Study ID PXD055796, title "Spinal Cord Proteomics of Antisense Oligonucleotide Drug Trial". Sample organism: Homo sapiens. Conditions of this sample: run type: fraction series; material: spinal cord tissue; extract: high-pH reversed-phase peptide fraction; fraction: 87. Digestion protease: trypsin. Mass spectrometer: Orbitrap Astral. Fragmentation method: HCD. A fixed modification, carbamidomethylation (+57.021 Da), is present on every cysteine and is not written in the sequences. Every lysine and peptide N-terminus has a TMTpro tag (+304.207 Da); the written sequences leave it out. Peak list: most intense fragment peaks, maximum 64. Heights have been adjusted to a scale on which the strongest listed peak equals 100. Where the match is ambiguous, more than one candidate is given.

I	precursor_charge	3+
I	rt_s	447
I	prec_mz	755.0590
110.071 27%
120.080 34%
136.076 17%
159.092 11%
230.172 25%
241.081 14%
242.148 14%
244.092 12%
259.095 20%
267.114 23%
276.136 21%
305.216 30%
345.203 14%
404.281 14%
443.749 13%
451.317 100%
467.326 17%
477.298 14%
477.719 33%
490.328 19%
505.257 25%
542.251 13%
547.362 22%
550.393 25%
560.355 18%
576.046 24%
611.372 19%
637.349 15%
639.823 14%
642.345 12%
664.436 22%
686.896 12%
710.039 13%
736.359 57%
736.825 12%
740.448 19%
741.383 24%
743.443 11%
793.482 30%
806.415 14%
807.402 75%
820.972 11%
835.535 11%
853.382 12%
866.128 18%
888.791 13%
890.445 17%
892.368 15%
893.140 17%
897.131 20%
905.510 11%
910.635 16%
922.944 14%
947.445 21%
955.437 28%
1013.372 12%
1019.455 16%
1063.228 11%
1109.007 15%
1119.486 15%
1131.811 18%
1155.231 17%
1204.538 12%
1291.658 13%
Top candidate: VCGDAM(+15.99)FQLQENVK, near certain, 99%
Elemental formula: C85[13C]14H161N21[15N]4O30S2 | Theoretical neutral mass: 2262.1634 Da | Precursor mass error: -3.6 ppm | Share of listed intensity explained: 32% | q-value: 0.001 | Organism: Homo sapiens
Labelled peaks:
y1 451.317
b5 807.402
b4 736.359
imm(F) 120.080
y4 793.482
tag ion 305.216
y2 550.393
y3 664.436
b6-CH4SO 890.445
b1 404.281
int(GDA) 244.092